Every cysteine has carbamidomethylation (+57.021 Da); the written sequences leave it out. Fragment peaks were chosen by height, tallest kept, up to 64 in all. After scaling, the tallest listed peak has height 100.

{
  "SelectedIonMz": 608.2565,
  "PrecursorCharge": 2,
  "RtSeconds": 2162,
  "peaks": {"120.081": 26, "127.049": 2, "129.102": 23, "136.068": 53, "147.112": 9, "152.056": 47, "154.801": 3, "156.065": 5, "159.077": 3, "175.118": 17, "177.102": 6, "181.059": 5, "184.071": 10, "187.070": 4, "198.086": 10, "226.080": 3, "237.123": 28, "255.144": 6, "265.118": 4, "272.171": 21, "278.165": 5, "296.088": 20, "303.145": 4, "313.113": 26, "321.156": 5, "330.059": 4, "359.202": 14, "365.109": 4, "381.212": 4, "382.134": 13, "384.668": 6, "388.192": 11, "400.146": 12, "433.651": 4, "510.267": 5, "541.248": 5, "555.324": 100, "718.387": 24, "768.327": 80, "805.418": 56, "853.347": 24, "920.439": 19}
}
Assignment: S[Phospho]QDSYPVSPR (0.99)
Mods: phosphorylation on S1
Chemical formula: C48H75N14O21P
Explained intensity: 43%
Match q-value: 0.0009
From protein: Ran-binding protein 9 (RANBP9, Q96S59)
Organism: Homo sapiens
Residues whose order the peaks leave open: S1-Q2, P6-V7
Fragment assignments: 555.324 = y5, 805.418 = y7, 313.113 = b3-H3PO4, 718.387 = y6, 272.171 = y2, 920.439 = y8, 175.118 = y1, 359.202 = y3, 400.146 = b4-H3PO4, 198.086 = b2-H3PO4, 255.144 = y2-NH3, 278.165 = y5++, 381.212 = int(PVSP)

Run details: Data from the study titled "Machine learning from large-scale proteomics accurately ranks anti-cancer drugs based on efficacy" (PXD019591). The sample originates from Homo sapiens. The proteins were cleaved with trypsin. Data acquired on Q Exactive Plus.